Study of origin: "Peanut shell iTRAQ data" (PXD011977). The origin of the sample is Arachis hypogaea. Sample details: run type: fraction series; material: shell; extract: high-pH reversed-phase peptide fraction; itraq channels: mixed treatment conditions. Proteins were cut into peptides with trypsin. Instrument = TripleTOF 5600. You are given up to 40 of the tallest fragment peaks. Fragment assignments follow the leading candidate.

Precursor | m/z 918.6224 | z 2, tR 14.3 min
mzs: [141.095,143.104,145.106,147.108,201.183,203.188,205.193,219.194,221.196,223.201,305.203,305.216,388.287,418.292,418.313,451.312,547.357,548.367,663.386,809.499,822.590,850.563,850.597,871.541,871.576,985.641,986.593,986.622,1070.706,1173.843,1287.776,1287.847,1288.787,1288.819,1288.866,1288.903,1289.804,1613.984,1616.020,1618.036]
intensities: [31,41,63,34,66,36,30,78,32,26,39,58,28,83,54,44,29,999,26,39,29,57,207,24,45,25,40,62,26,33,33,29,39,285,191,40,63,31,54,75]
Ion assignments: b1 418.292; y1 451.312; y2 548.367; y3 663.386; a2 822.590; b2 850.597; y5-18 871.541; y6 986.622; b6 1288.866
Sequences that fit:
1. [iTRAQ8plex]-IK[iTRAQ8plex]PIIDPK[iTRAQ8plex] (0.98)
Elemental formula: C65[13C]21H150N19[15N]3O20
Matched intensity: 52%
Measured neutral mass: 1835.230 Da